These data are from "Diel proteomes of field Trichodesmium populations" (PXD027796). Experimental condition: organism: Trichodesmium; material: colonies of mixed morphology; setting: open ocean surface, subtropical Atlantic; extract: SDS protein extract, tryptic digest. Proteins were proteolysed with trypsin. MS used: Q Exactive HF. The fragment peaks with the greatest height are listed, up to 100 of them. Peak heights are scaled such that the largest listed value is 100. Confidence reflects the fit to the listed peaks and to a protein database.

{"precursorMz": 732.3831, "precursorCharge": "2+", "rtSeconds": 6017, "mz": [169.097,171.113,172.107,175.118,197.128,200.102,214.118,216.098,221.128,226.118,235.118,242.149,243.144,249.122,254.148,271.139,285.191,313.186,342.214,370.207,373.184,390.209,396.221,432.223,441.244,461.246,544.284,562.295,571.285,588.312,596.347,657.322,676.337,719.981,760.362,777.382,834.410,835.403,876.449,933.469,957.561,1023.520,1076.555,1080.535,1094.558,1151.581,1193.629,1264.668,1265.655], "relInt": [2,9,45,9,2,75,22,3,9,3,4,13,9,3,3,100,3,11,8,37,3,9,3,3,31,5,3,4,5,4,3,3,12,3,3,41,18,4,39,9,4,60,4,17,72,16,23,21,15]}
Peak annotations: y_1 +R 175.118, y_3 +SQ 390.209, y_4 +A 461.246, y_5 +T 562.295, y_6 +N 676.337, y_7 +T 777.382, y_8 +V 876.449, y_9 +F 1023.520, y_10 +A 1094.558, y_11 +V 1193.629, y_12 +A 1264.668, b_2 +[+57.0215]-AA 200.102, b_3 +A 271.139, b_4 +V 370.207, b_5 +A 441.244, b_6 +F 588.312, y_3-NH3 373.184, y_5-H2O 544.284, y_7-NH3 760.362, y_10-H2O 1076.555, a_2 172.107, a_3 243.144, a_4 342.214, internal-AV 171.113, internal-TN 216.098, internal-AAV 242.149, internal-AAVA 313.186
Possible identities: {"[+57.0215]-AAAVAFVTNTASQR": "leaning, 70%"}